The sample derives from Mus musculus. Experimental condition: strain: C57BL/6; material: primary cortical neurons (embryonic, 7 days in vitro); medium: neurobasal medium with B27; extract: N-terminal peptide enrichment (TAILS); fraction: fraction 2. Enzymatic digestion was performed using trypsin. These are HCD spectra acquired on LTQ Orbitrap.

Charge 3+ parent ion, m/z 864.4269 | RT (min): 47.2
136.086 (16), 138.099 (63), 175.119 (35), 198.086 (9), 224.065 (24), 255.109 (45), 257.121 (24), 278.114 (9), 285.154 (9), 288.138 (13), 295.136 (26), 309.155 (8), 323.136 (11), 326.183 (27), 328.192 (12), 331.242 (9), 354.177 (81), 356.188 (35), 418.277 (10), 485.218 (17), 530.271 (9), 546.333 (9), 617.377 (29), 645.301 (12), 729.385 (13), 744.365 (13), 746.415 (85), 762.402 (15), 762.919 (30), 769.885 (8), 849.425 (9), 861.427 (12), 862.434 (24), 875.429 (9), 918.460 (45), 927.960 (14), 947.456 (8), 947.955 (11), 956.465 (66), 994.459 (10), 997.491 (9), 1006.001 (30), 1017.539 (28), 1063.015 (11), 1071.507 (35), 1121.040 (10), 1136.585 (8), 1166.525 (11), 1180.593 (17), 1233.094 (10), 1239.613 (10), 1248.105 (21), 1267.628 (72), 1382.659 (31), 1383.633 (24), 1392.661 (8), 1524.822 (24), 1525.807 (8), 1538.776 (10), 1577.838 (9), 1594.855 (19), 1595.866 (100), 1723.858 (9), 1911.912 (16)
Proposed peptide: [+28.0313]-HQGVMVGMGQK[+28.0313]DSYVGDEAQSK[+28.0313]R
How sure: strong
Runners-up: none in contention
Calculated monoisotopic mass: 2590.2632 Da | Precursor mass error: -1.7 ppm | Explained intensity: 47% | Backbone bonds with an ion: 19 of 22 | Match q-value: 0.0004 | Order taken from the database: H1-G3, G9-Q10
Fragment ions:
175.119	y1
285.154	internal QGV
288.138	internal GVM
331.242	y2
418.277	y3
546.333	y4
617.377	y5
729.385	y6-NH3
746.415	y6
769.885	y13++
861.427	y7
862.434	y15++
918.460	y8
927.960	y16++
947.456	y17-H2O++
947.955	y17-NH3++
956.465	y17++
997.491	y18-NH3++
1006.001	y18++
1017.539	y9
1063.015	y19-NH3++
1071.507	y19++
1121.040	y20++
1180.593	y10
1267.628	y11
1382.659	y12
1538.776	y13
1723.858	y15
1911.912	y17